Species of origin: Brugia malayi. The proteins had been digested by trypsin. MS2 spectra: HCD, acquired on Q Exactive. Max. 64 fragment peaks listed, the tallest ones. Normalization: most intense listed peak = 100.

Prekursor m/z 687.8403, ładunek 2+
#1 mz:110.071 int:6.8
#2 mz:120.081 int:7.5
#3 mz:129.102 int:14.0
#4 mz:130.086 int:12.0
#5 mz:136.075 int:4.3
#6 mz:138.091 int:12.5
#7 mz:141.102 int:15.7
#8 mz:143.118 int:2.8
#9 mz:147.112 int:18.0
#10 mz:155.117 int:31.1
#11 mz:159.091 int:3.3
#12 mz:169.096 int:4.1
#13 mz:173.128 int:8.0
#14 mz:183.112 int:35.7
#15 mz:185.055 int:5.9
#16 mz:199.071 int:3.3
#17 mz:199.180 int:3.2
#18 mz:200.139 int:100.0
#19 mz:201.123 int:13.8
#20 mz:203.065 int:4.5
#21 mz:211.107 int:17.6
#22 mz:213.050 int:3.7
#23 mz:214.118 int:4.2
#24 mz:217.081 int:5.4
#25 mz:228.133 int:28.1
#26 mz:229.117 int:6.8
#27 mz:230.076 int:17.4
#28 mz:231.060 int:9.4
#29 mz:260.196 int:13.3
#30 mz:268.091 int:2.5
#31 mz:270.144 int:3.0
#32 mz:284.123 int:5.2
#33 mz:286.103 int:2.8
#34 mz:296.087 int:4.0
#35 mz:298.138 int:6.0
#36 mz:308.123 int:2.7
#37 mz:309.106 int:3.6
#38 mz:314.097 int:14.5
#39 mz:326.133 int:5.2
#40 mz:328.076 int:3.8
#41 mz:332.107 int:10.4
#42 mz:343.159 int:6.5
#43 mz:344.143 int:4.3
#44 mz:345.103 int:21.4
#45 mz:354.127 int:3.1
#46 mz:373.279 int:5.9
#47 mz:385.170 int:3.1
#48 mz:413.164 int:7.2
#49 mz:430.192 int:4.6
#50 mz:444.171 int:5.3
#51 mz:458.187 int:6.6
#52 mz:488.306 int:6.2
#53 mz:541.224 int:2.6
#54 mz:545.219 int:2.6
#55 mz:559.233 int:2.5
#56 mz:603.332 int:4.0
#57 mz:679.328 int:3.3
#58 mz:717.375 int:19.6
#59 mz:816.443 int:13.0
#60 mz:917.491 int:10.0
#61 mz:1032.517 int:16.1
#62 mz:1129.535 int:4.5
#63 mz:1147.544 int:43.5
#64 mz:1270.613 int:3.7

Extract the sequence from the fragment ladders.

In neutral form, the 2+ precursor at m/z 687.8403 has a mass of 1373.666 Da.

y series, C-terminal end first, starting from the mass of water plus a proton (19.018):
y1 147.112: +128.094 = K
y2 260.196: +113.084 = L/I
y3 373.279: +113.083 = L/I
y4 488.306: +115.027 = D
y5 603.332: +115.026 = D
y6 717.375: +114.043 = N
y7 816.443: +99.068 = V
y8 917.491: +101.048 = T
y9 1032.517: +115.026 = D
y10 1147.544: +115.027 = D
The last y ion falls 227.13 short of MH+, which corresponds to a gap consistent with A + R, or L/I + N, or Q + V

b series from the N-terminal end, starting value H+ (1.007):
b2 228.133: +227.126 = a gap consistent with A + R, or L/I + N, or Q + V
b3 343.159: +115.026 = D
b4 458.187: +115.028 = D
b5 559.233: +101.046 = T

These steps get as far as [227.126]DDTVNDDLLK, leaving the gaps open. Leu and Ile weigh the same, so both are written L.

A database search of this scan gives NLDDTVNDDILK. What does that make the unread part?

227.126 Da is NL, whose residues add up to 227.127.
The whole peptide comes to 1373.667 Da, against 1373.666 measured.

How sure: firm
Peak labels: 147.112 [y1], 260.196 [y2], 373.279 [y3], 488.306 [y4], 603.332 [y5], 717.375 [y6], 816.443 [y7], 917.491 [y8], 1032.517 [y9], 1147.544 [y10], 228.133 [b2], 343.159 [b3], 458.187 [b4], 559.233 [b5], 129.102 [y1-18], 130.086 [y1-17], 1129.535 [y10-18], 211.107 [b2-17], 326.133 [b3-17], 541.224 [b5-18], 200.139 [a2], 430.192 [a4], 679.328 [precursor-17^2], 173.128 [int TV-28], 183.112 [int TV-18], 199.071 [int DT-18], 201.123 [int TV], 203.065 [int DD-28], 214.118 [int VN], 217.081 [int DT], 229.117 [int LD], 230.076 [int ND], 231.060 [int DD], 314.097 [int DDT-18], 332.107 [int DDT], 344.143 [int LDD], 345.103 [int NDD], 444.171 [int VNDD]